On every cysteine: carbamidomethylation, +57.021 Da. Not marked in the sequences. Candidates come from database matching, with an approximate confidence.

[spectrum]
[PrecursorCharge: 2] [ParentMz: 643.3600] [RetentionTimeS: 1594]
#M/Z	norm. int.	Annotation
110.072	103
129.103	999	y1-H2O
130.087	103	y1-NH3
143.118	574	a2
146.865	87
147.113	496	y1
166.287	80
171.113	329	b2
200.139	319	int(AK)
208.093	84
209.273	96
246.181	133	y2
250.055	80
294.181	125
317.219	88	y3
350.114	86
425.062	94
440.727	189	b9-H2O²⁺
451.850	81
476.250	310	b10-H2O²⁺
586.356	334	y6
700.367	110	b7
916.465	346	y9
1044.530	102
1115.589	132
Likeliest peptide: GLAKDTNPTAAVK
Probability: 99%
PTMs: none; Share of listed intensity explained: 79%; Protein match: Hexokinase HKDC1 (HKDC1, Q2TB90); Location: 50-62

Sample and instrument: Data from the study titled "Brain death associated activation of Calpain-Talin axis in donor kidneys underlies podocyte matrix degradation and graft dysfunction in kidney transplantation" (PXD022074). This sample is of Homo sapiens origin. Recorded for this sample: run type: fraction series; material: kidney cortex biopsy, pooled; fraction: gel slice 08. Digest: trypsin. MS/MS acquired on Q Exactive HF.